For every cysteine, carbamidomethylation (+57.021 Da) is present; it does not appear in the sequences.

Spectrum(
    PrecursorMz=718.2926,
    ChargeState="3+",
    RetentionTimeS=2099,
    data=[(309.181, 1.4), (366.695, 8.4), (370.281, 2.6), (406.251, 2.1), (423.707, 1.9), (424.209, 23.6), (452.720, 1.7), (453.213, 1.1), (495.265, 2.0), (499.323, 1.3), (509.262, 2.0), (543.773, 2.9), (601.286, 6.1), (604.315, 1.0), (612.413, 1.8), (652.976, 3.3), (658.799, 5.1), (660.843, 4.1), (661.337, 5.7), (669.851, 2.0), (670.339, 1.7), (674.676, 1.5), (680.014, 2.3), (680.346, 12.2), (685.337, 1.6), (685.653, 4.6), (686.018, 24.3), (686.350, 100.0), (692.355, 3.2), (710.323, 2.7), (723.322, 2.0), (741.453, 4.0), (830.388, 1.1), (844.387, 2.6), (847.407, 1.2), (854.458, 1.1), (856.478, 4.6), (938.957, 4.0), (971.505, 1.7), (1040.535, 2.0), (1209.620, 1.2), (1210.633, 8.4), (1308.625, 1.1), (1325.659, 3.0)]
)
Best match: HS[Phospho]DNPS[Phospho]EEGEVK[Label:2H(4)]DDGLEK[Label:2H(4)]
Reliability: low
Not ruled out: none
Peak annotations:
- 680.346: y6
- 1209.620: y11-NH3

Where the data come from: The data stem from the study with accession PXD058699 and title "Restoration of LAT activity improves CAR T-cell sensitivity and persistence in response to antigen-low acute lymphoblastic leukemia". Organism of origin: Homo sapiens. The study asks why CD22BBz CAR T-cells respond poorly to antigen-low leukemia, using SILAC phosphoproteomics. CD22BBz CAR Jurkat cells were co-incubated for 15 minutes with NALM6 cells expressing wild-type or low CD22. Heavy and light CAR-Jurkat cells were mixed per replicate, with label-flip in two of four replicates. Recorded for this sample: strain: Jurkat (CD22BBz CAR clone) co-incubated with NALM6; material: cells; time: 15 min co-incubation; extract: phosphopeptides (TiO2 and Fe-NTA enrichment); fraction: high pH fraction 6. The proteins underwent trypsin digestion. The instrument in this experiment was Q Exactive HF-X; ions were fragmented by HCD.